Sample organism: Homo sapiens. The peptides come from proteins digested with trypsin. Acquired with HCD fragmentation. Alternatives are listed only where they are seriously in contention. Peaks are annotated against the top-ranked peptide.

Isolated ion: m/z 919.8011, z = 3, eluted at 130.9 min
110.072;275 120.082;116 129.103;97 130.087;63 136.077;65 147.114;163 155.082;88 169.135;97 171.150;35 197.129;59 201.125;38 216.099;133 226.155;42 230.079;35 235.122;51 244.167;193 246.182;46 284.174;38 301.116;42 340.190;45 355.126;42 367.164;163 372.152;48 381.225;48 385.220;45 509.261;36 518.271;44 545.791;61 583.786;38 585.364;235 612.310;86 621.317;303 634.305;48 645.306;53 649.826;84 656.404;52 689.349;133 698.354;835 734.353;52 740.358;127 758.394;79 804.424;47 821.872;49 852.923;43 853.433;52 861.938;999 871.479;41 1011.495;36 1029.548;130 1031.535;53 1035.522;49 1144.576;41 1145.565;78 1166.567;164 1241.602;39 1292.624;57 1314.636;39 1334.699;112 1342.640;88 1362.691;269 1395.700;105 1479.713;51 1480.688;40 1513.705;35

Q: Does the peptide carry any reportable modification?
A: Yes, deamidation on N16.

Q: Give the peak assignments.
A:
- 110.072: Imm-H
- 129.103: y_1-H2O
- 130.087: y_1-NH3
- 136.077: Imm-Y
- 147.114: y_1
- 155.082: internal PG
- 169.135: internal PV-CO
- 197.129: internal PV
- 201.125: internal SI
- 216.099: b_2
- 284.174: y_2
- 367.164: internal PGPN[+0.9840]
- 385.220: y_3
- 509.261: b_9-H2O^2+
- 518.271: b_9^2+
- 583.786: b_10^2+
- 612.310: y_11-H2O^2+
- 621.317: y_11^2+
- 645.306: y_5
- 649.826: y_12^2+
- 689.349: y_13-H2O^2+
- 698.354: y_13^2+
- 758.394: y_6
- 852.923: y_16-H2O^2+
- 853.433: y_16-NH3^2+
- 861.938: y_16^2+
- 871.479: y_7
- 1029.548: y_9
- 1035.522: b_9
- 1144.576: y_10
- 1166.567: b_10
- 1334.699: a_12
- 1362.691: b_12
- 1395.700: y_13

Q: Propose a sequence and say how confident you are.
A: SQVSIRYNSMPVPGPN[+0.9840]GTILMETHK
Reliability: 0.99

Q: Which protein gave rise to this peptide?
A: High affinity copper uptake protein 1 (SLC31A1, O15431), residues 97 to 121.

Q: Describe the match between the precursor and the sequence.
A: The theoretical m/z is 919.7948, which gives an error of +6.8 ppm.